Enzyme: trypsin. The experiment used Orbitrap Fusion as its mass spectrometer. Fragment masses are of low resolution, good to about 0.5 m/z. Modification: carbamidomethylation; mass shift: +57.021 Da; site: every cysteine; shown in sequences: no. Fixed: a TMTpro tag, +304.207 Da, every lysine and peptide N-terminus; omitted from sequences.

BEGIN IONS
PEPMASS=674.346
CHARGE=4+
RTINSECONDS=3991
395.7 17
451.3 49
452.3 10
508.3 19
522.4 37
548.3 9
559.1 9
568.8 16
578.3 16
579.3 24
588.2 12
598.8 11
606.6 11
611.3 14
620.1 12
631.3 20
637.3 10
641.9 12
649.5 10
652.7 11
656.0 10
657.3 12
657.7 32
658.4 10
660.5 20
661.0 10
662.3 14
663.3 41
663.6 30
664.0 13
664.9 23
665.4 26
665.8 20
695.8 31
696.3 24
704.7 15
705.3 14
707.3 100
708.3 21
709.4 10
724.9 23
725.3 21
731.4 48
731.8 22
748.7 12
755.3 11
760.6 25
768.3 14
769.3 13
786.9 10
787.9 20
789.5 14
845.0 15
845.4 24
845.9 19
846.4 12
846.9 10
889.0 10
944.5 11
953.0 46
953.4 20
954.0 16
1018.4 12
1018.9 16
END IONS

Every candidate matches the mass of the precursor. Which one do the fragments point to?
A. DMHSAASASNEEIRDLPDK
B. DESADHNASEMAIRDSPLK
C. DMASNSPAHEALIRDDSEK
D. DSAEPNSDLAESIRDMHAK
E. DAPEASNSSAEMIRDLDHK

Which one? D, DSAEPNSDLAESIRDMHAK. b and y ions that find a matching peak: 7 for A, 8 for B, 6 for C, 17 for D and 7 for E.

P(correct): 0.99
Ion assignments: 451.3 is y1 | 452.3 is y1 isotope | 522.4 is y2 | 578.3 is b3 | 663.6 is y15^3 | 695.8 is y9^2 | 707.3 is b4 | 708.3 is b4 isotope | 731.4 is y10^2 | 787.9 is y11^2 | 845.4 is y12^2 | 889.0 is y13^2 | 953.0 is b15^2 | 1018.4 is b16^2